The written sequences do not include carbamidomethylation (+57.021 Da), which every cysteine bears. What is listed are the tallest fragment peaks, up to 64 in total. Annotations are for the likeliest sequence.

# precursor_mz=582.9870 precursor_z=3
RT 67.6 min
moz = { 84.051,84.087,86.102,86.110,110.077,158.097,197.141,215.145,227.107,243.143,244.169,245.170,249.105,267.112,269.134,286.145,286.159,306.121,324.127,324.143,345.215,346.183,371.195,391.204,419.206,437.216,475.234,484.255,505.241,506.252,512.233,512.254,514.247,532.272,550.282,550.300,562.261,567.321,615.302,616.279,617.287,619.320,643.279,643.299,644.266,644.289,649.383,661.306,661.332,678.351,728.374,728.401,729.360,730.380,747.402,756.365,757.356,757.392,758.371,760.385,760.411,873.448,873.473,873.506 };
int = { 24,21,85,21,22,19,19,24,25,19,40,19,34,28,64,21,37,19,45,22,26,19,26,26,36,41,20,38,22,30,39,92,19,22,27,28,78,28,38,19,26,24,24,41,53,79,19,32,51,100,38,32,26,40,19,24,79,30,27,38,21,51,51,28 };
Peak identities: 346.183 = y3 +NGR, 475.234 = y4 +E, 562.261 = y5 +S, 661.332 = y6 +V, 760.385 = y7 +V, 873.473 = y8 +L, 267.112 = b2 +EH, 324.127 = b3 +G, 437.216 = b4 +L, 550.300 = b5 +L, 678.351 = b6 +Q, 158.097 = y1-NH3, 643.299 = y6-H2O, 644.289 = y6-NH3, 249.105 = b2-H2O, 306.121 = b3-H2O, 419.206 = b4-H2O, 532.272 = b5-H2O, 757.392 = b7-H2O, 758.371 = b7-NH3
Candidate: EHGLLQPVLVVSENGR [high, 99%]
Elemental formula: C76H127N23O24
Calculated mass: 1745.9424 Da
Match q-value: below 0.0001
Source protein: Probable chromosome-partitioning protein ParB (parB, O25758)
Organism: Helicobacter pylori
Measured neutral mass: 1745.939 Da
Likely interfering peptide: ERPEMIIEQICTPK (3+, m/z 581.96): 244.169 = y2, 345.215 = y3, 505.241 = y4, 512.254 = b4, 756.365 = b6

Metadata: Sample details: organism: Helicobacter pylori. The digesting enzyme was trypsin.